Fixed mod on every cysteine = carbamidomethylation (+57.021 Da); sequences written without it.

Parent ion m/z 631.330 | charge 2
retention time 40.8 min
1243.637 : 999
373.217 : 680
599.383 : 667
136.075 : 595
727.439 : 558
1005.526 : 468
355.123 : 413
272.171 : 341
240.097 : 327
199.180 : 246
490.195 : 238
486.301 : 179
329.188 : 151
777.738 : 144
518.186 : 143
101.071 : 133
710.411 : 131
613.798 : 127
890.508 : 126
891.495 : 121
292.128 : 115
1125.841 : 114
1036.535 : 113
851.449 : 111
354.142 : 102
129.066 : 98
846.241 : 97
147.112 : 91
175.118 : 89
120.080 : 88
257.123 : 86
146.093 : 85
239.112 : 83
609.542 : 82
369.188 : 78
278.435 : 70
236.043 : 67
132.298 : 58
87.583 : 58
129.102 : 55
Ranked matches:
1) QQDYQLITPR: very strong
Mods: none
Elemental formula: C55H88N16O18
Theoretical neutral mass: 1260.6463 Da
Cleavages seen: 8 of 9
Interpreted peaks: 175.118 (y1) | 272.171 (y2) | 373.217 (y3) | 486.301 (y4) | 599.383 (y5) | 727.439 (y6) | 890.508 (y7) | 1005.526 (y8) | 257.123 (b2) | 710.411 (y6-NH3) | 239.112 (b2-H2O) | 240.097 (b2-NH3) | 354.142 (b3-H2O) | 355.123 (b3-NH3) | 518.186 (b4-NH3) | 101.071 (a1) | 292.128 (internal YQ) | 136.075 (imm. Y)

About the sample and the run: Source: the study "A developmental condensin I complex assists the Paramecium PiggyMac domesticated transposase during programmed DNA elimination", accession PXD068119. The sample comes from Paramecium tetraurelia. Protease used: trypsin. Measured on timsTOF Pro 2.